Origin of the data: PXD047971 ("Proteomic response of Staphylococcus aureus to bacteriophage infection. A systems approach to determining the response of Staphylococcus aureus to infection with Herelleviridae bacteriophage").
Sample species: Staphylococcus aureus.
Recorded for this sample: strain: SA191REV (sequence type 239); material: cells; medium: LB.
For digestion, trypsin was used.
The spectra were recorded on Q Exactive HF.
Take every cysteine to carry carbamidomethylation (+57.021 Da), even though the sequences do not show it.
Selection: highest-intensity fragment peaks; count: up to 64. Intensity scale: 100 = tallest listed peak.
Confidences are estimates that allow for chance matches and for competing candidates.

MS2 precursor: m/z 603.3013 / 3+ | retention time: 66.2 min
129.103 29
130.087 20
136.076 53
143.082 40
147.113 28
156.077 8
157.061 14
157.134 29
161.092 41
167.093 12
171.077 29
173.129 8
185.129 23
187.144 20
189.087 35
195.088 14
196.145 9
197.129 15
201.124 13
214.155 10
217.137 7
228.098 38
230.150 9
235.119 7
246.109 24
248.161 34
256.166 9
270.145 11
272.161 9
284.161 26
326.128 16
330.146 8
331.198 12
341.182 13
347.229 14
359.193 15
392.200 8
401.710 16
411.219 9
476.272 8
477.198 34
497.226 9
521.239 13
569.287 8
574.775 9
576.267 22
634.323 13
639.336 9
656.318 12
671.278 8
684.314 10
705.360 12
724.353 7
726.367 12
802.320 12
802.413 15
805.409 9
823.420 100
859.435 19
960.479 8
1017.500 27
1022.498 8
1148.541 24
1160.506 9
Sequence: STLSSAIMGHPSYEVTK (0.99)
PTMs: none
Chemical formula: C78H126N20O27S
Explained intensity: 68%
Cleavages seen: 11 of 16
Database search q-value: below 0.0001
Order not fixed by the main ion series: S1-T2, L3-I7
Ions assigned: y1-18 = 129.103, y1-17 = 130.087, imm(Y) = 136.076, y1 = 147.113, int(AI-28) = 157.134, a2 = 161.092, int(GH-28) = 167.093, b2-18 = 171.077, int(LS-28) = 173.129, int(AI) = 185.129, b2 = 189.087, int(GH) = 195.088, int(LS) = 201.124, int(SSA-18) = 228.098, y2-18 = 230.150, int(HP) = 235.119, int(SSA) = 246.109, y2 = 248.161, int(SAI) = 272.161, b3-18 = 284.161, int(MGH) = 326.128, y3 = 347.229, int(LSSA) = 359.193, y4 = 476.272, int(PSYE) = 477.198, y10(2+) = 574.775, int(PSYEV) = 576.267, y5 = 639.336, y6 = 726.367, y7-18 = 805.409, y7 = 823.420, y8 = 960.479, y9 = 1017.500, y10 = 1148.541